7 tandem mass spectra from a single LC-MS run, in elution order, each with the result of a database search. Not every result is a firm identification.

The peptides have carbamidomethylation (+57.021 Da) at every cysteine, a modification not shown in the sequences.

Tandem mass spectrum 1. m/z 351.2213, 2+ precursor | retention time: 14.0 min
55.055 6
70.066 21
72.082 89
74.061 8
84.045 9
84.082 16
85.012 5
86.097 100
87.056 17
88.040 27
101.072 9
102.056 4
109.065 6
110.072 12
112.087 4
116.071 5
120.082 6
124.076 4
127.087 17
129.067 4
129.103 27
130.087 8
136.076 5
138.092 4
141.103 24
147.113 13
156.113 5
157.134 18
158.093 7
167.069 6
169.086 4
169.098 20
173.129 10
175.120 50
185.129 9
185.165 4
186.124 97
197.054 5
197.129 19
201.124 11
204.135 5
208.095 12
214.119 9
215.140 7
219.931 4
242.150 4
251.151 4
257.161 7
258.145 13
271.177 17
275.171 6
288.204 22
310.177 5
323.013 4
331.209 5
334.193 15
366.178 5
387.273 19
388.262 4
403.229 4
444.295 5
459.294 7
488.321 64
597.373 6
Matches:
- IAIAGAGK picked at isotope +1	0.60
Measured neutral mass: 700.428 Da (M+1 peak)
Peak identities: Imm-L/I 86.10 | y2-H2O 186.12 | y1-H2O 129.10 | a2 157.13 | Imm-K-NH3 84.08 | y3-NH3 258.15 | y1 147.11 | b2 185.13 | y1-NH3 130.09 | y3-H2O 257.16 | y3 275.17 | y2 204.14 | y5 403.23

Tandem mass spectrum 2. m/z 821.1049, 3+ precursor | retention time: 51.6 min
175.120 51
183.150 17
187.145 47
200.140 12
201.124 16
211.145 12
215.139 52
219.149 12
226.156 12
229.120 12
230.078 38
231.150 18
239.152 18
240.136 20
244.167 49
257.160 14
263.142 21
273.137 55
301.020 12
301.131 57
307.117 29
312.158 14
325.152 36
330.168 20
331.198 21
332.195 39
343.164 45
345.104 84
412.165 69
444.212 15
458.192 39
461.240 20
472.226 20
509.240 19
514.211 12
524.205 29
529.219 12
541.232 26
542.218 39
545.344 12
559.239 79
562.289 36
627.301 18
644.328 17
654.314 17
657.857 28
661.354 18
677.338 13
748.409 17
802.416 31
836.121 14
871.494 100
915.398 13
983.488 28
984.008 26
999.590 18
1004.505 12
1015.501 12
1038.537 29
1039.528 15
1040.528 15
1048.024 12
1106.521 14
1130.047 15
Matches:
- KFVGLNEGTCLNQKPIVTEGQK picked at isotope +1	0.75
- KFVGLNEGTCLN(deam)QKPIVTEGQK	0.10
Measured neutral mass: 2460.293 Da (M+1 peak)
Peak identities, taking the likeliest candidate: y8 871.49 | y5-NH3++ 273.14 | y3 332.20 | y5 562.29 | y4 461.24 | y6 661.35 | y9 999.59 | y6-NH3 644.33 | y4-NH3 444.21 | y2-H2O 257.16 | b10 1106.52 | b5 545.34

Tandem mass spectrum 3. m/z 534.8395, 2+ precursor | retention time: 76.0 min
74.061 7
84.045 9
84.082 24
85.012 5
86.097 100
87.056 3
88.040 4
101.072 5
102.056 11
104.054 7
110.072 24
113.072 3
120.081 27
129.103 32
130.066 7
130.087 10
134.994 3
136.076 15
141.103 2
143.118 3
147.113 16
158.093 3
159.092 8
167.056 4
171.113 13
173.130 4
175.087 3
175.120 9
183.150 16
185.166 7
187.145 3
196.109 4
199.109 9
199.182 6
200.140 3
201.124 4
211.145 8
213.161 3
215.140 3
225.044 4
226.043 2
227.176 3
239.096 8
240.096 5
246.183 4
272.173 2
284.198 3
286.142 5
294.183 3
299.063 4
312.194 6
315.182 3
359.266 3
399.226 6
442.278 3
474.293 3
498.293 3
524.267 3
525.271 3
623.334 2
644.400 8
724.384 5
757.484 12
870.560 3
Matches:
- TPIIGLDLVK	0.99
Modified residues: none
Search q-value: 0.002
Measured neutral mass: 1067.664 Da
Order taken from the database: T1-P2, G5-L6
Peak identities: Imm-L/I 86.10 | y1-H2O 129.10 | Imm-K-NH3 84.08 | y1 147.11 | a2 171.11 | y7 757.48 | y1-NH3 130.09 | b2 199.11 | y6 644.40 | a1 74.06 | IGLD internal 399.23 | b3 312.19 | GLD internal 286.14 | y2 246.18 | Imm-D 88.04 | a3 284.20 | y3 359.27 | b3-H2O 294.18 | y4 474.29

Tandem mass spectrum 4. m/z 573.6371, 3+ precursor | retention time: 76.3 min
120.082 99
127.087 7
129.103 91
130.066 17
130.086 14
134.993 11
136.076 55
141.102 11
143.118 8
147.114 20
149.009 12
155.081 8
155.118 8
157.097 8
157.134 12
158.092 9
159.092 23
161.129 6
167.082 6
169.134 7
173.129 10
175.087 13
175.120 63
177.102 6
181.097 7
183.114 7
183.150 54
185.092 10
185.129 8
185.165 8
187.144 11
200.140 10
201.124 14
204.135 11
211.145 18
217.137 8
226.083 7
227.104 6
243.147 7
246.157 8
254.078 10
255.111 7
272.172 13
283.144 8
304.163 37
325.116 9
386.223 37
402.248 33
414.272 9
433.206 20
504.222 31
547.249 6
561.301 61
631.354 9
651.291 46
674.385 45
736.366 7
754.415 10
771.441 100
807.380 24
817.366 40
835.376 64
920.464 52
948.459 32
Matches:
- (fo)-GFDRFPSLPLKEER	0.85
Modified residues: formylation on the N-terminus
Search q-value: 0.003
Measured neutral mass: 1717.889 Da
Order taken from the database: G1-R4, P6-S7
Peak identities: y6 771.44 | Imm-F 120.08 | b7 835.38 | y1 175.12 | y4 561.30 | LP-CO internal 183.15 | a8 920.46 | b5 651.29 | y5 674.39 | b7-H2O 817.37 | y6++ 386.22 | y2 304.16 | b8 948.46 | b4 504.22 | a7 807.38 | y3 433.21 | LP internal 211.15 | SL internal 201.12 | SL-CO internal 173.13 | y6-NH3 754.42 | PS internal 185.09 | y1-NH3 158.09 | PS-CO internal 157.10 | SL-H2O internal 183.11 | PS-H2O internal 167.08

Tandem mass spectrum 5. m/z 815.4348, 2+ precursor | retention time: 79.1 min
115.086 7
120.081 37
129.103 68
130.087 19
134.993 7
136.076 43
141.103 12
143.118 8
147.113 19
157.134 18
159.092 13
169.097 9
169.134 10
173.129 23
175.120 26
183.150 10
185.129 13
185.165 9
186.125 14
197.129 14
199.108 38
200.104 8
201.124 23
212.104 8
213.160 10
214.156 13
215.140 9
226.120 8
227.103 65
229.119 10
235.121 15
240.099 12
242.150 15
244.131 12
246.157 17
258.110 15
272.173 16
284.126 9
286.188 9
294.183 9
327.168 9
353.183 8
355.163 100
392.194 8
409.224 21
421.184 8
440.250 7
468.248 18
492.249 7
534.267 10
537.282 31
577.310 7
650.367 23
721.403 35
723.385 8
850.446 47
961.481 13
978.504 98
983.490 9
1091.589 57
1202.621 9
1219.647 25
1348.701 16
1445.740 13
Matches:
- LAPEQIQEAIQYGR(me)	0.50
Measured neutral mass: 1628.855 Da
Peak identities: PEQ internal 355.16 | y8 978.50 | y9 1091.59 | y7 850.45 | Imm-Y 136.08 | y6 721.40 | y4 537.28 | y10 1219.65 | y5 650.37 | y3 409.22 | a2 157.13 | PEQI internal 468.25 | y2 246.16 | y11 1348.70 | y8-NH3 961.48 | y12 1445.74 | b2 185.13 | y10-NH3 1202.62 | y12++ 723.39 | y3-NH3 392.19

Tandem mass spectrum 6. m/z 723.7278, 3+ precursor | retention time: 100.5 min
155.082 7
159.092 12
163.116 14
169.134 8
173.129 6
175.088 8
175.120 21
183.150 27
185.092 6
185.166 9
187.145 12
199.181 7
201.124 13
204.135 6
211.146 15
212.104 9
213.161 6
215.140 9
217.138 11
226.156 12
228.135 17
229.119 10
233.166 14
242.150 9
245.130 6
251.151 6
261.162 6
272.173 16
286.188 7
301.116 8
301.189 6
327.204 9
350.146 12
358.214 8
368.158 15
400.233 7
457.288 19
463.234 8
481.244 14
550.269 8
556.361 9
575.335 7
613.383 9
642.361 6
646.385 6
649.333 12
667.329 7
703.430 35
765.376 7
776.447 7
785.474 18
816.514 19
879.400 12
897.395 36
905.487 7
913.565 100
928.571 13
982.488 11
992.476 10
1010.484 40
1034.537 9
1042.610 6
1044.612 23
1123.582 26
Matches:
- ETHLSVDDLIMPLFVRPGK picked at isotope +2	0.99
Modified residues: none
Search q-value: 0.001
Measured neutral mass: 2168.162 Da (M+2 peak)
Order taken from the database: E1-H3, S5-D8, G18-K19
Peak identities: y8 913.57 | b9 1010.48 | b8 897.40 | y6 703.43 | PL-CO internal 183.15 | b10 1123.58 | y9 1044.61 | y7 816.51 | y4 457.29 | PL internal 211.15 | b3 368.16 | b4 481.24 | LF-CO internal 233.17 | LS internal 201.12 | b3-H2O 350.15 | b8-H2O 879.40 | b6-H2O 649.33 | a9 982.49 | b9-H2O 992.48 | DL internal 229.12 | y5 556.36 | PLFVR internal 613.38 | PLF internal 358.21 | b4-H2O 463.23 | b5-H2O 550.27 | PG internal 155.08 | b12-H2O++ 667.33 | LF internal 261.16 | LS-CO internal 173.13 | y2 204.14 | HL internal 251.15 | y3 301.19

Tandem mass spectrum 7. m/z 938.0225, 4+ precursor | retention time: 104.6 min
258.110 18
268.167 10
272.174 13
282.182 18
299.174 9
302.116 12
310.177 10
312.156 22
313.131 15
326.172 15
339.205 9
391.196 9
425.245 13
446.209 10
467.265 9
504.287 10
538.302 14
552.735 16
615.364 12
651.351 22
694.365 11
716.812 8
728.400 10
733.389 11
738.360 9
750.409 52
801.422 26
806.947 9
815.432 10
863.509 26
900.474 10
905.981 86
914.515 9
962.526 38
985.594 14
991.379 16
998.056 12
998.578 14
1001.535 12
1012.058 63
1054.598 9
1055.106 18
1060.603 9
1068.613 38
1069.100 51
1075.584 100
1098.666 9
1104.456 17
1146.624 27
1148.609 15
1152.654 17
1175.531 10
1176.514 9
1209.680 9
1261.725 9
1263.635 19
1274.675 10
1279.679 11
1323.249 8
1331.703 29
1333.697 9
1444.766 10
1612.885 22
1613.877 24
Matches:
- RRPEVIEGSNFTIPVDLVIPAIGQAPDIVFLSER picked at isotope +1	0.90
Modified residues: none
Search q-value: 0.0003
Measured neutral mass: 3748.061 Da (M+1 peak)
Order taken from the database: R1-D16, P20-A21, P26-D27, S32-R34
Peak identities: y9 1075.58 | b16++ 905.98 | b18++ 1012.06 | y6 750.41 | b19++ 1068.61 | b17++ 962.53 | y12 1331.70 | y10 1146.62 | y7 863.51 | b30-H2O++ 1613.88 | y15 1612.89 | y5 651.35 | PVD internal 312.16 | IPA internal 282.18 | b21++ 1152.65 | y5++ 326.17 | y9++ 538.30 | IPVD internal 425.25 | y6-NH3 733.39 | y11 1274.68 | y4 504.29 | y13 1444.77 | IGQ internal 299.17 | y15++ 806.95 | PAIG internal 339.21 | y3 391.20 | PAIGQ internal 467.27

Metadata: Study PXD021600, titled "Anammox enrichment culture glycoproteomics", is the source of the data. The study's record names Candidatus Kuenenia stuttgartensis and Candidatus Brocadia sapporoensis. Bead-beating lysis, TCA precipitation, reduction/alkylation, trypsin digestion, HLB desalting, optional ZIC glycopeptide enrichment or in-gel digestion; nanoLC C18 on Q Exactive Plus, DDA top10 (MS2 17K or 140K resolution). Experimental condition: material: enrichment culture biomass. enzyme=trypsin. These are HCD spectra.